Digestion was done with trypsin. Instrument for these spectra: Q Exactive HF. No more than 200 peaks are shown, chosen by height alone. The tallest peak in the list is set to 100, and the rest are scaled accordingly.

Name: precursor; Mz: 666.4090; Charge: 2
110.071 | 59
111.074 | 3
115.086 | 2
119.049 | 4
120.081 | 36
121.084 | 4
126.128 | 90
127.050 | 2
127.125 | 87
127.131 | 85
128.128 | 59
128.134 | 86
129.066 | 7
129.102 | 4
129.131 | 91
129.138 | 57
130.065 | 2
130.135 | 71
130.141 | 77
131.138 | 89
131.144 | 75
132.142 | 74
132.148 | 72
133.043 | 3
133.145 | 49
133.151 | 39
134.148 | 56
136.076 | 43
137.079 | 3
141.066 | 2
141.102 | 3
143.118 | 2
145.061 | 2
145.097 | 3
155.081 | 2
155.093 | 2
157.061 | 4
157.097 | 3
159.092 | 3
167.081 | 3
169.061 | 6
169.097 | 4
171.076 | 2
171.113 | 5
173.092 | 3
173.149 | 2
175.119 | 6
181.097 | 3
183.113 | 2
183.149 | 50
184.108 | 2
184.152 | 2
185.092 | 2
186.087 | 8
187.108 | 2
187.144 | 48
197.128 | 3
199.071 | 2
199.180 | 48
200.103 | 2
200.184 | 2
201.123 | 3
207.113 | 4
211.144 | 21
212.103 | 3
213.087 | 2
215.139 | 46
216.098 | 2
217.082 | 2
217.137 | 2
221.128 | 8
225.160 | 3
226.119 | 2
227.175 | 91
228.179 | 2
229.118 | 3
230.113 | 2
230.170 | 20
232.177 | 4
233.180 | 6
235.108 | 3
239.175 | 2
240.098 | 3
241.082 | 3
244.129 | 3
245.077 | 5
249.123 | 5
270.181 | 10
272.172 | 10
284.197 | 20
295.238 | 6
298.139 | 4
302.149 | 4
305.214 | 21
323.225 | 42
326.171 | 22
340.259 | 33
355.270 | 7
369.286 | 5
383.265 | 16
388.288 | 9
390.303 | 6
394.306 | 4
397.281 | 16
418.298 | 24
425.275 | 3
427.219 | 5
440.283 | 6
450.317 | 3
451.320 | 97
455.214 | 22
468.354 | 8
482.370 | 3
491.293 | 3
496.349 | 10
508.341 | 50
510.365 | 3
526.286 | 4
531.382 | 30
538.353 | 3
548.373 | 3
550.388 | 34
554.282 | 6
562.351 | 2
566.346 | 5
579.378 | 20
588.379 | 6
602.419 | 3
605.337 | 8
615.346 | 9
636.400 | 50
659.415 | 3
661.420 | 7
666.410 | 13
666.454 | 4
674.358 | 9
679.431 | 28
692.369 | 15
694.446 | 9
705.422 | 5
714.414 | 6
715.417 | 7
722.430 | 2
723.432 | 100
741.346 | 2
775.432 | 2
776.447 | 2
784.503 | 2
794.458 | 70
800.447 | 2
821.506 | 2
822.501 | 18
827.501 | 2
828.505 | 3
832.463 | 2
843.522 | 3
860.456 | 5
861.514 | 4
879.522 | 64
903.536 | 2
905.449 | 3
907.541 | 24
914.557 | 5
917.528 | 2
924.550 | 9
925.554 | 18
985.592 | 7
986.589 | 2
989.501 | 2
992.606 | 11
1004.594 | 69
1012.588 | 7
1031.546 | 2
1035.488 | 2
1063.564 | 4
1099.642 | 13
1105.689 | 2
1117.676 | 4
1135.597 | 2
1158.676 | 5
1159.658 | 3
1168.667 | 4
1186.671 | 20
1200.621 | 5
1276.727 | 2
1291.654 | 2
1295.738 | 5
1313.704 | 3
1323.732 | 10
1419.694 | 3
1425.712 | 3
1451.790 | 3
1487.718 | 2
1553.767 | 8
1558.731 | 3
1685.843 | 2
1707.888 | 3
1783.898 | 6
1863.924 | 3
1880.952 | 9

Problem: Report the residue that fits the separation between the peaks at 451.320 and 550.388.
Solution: Difference 99.068, in line with valine (V) (residue mass 99.068).

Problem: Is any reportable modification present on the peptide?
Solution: Yes, it has a TMTpro tag on K9.

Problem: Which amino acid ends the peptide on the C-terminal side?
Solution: Lysine (K)

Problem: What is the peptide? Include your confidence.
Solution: TLIPLDEVK(+304.21) (99%)

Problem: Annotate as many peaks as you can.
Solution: 451.32 [y1], 550.39 [y2], 679.43 [y3], 794.46 [y4], 907.54 [y5], 1004.59 [y6], 1117.68 [y7], 215.14 [b2], 425.28 [b4], 661.42 [y3-H2O], 776.45 [y4-H2O], 197.13 [b2-H2O], 187.14 [a2], 397.28 [a4], 666.41 [precursor^2], 326.17 [int. PLD], 455.21 [int. PLDE], 554.28 [int. PLDEV], 305.21 [tag ion], 126.13 [tag reporter], 127.13 [tag reporter], 127.13 [tag reporter], 128.13 [tag reporter], 128.13 [tag reporter], 129.13 [tag reporter], 129.14 [tag reporter], 130.14 [tag reporter], 130.14 [tag reporter], 131.14 [tag reporter], 131.14 [tag reporter], 132.14 [tag reporter], 132.15 [tag reporter], 133.15 [tag reporter], 133.15 [tag reporter], 134.15 [tag reporter]

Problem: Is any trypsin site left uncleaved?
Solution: Missed cleavages: none.

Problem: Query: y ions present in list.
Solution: y1, y2, y3, y4, y5, y6 and y7.

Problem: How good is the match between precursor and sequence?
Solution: Calculation gives m/z 666.4089, hence an error of +0.1 ppm.

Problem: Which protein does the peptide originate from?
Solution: Importin 4 (Predicted), isoform CRA_b (Ipo4, A6KH24), residues 212 to 220; number of other genes with the same peptide: 1.